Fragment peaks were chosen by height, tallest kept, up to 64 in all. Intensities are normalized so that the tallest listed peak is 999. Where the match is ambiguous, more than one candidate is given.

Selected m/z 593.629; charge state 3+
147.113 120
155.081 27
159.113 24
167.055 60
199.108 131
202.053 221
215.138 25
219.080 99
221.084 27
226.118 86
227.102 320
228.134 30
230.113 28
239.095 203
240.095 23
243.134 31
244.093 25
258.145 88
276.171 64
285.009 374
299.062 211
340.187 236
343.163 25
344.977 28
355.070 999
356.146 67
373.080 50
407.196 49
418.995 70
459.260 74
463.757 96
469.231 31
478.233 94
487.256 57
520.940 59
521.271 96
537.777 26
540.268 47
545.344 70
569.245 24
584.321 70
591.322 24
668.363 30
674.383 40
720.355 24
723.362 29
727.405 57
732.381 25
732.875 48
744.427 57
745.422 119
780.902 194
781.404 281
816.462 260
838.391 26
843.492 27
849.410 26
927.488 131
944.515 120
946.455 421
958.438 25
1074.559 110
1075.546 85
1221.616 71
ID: AM[Oxidation]PELFKPEEIAMEK (99%)
Mods: oxidation on M2
Calculated monoisotopic mass: 1777.8630 Da
Bonds covered: 11 of 14
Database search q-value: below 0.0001
Taxon: Bdellovibrio bacteriovorus
Precursor neutral mass: 1777.865 Da
What each peak is:
147.113 120 (y1)
155.081 27 (b2-CH4SO)
159.113 24 (?)
167.055 60 (?)
199.108 131 (?)
202.053 221 (?)
215.138 25 (?)
219.080 99 (b2)
221.084 27 (?)
226.118 86 (?)
227.102 320 (?)
228.134 30 (?)
230.113 28 (?)
239.095 203 (?)
240.095 23 (?)
243.134 31 (?)
244.093 25 (?)
258.145 88 (y2-H2O)
276.171 64 (?)
285.009 374 (?)
299.062 211 (?)
340.187 236 (int. PEL)
343.163 25 (?)
344.977 28 (?)
355.070 999 (?)
356.146 67 (int. PEE)
373.080 50 (?)
407.196 49 (y3)
418.995 70 (?)
459.260 74 (?)
463.757 96 (?)
469.231 31 (int. PEEI)
478.233 94 (y4)
487.256 57 (int. PELF)
520.940 59 (y13³⁺)
521.271 96 (y13³⁺ isotope)
537.777 26 (y9²⁺)
540.268 47 (int. PEEIA)
545.344 70 (?)
569.245 24 (?)
584.321 70 (?)
591.322 24 (y5)
668.363 30 (?)
674.383 40 (?)
720.355 24 (y6)
723.362 29 (y12-H2O²⁺)
727.405 57 (?)
732.381 25 (y12²⁺)
732.875 48 (?)
744.427 57 (?)
745.422 119 (?)
780.902 194 (y13²⁺)
781.404 281 (y13²⁺ isotope)
816.462 260 (?)
838.391 26 (?)
843.492 27 (?)
849.410 26 (y7)
927.488 131 (?)
944.515 120 (?)
946.455 421 (y8)
958.438 25 (?)
1074.559 110 (y9)
1075.546 85 (?)
1221.616 71 (y10)
Likely interfering peptide: GSVQAAEWLVK [z=2] - y4 545.344, y5 674.383, y6 745.422, y7 816.462, y8 944.515

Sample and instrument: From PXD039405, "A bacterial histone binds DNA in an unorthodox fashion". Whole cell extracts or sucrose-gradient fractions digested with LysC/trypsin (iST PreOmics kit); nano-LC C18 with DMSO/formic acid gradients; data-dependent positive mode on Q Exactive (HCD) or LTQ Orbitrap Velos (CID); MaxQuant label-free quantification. Experimental condition: organism: Bdellovibrio bacteriovorus; material: cells; extract: whole cell extract; method: Q Exactive, HCD, 120 min gradient. Protease used: trypsin. Ion dissociation was performed by HCD.